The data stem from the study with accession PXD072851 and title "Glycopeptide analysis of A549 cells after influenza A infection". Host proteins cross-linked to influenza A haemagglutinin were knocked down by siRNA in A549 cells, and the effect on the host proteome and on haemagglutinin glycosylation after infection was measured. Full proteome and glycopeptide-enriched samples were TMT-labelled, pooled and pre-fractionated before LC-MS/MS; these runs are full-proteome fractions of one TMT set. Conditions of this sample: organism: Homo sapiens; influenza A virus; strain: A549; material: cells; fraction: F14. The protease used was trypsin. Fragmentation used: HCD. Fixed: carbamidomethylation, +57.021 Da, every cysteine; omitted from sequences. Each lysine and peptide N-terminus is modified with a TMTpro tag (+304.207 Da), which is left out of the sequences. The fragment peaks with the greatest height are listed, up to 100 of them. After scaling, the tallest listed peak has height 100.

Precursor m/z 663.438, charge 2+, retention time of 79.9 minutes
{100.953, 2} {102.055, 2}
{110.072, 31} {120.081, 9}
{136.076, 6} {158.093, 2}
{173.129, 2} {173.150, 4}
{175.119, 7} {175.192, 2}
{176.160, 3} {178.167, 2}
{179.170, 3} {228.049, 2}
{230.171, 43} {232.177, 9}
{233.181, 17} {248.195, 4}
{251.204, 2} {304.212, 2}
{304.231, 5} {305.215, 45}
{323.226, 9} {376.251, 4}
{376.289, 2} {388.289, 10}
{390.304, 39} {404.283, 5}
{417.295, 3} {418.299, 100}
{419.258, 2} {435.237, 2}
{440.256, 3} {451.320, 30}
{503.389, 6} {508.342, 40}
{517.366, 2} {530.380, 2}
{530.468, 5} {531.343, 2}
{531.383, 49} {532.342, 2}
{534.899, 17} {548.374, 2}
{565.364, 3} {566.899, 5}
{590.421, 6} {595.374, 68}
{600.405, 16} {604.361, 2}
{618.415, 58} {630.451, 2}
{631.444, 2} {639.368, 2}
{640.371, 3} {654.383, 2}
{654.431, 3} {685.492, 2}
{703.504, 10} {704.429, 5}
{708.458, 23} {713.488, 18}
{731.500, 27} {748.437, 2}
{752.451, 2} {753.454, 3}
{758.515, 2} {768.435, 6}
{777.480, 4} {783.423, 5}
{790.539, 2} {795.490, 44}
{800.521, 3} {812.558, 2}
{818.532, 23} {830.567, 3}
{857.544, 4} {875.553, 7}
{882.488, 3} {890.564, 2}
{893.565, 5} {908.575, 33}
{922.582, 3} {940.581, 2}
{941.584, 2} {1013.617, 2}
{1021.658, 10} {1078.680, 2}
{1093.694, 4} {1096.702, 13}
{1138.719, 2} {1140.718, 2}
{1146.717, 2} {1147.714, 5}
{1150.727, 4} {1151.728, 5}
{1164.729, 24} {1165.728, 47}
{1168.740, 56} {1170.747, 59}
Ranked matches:
#1 LLSISGK, weak
#2 LLSLSGK, weak
#3 ILSLSGK, very weak
#4 LISISGK, very weak
Mass alone cannot separate the I and L versions.
Ion assignments (first sequence): 305.215 [whole tag] | 390.304 [a1] | 418.299 [b1] | 451.320 [y1] | 503.389 [a2] | 508.342 [y2] | 531.383 [b2] | 590.421 [a3] | 595.374 [y3] | 600.405 [b3-H2O] | 618.415 [b3] | 654.431 [parent-H2O++] | 703.504 [a4] | 708.458 [y4] | 713.488 [b4-H2O] | 731.500 [b4] | 777.480 [y5-H2O] | 790.539 [a5] | 795.490 [y5] | 800.521 [b5-H2O] | 818.532 [b5] | 857.544 [b6-H2O] | 875.553 [b6] | 890.564 [y6-H2O] | 908.575 [y6]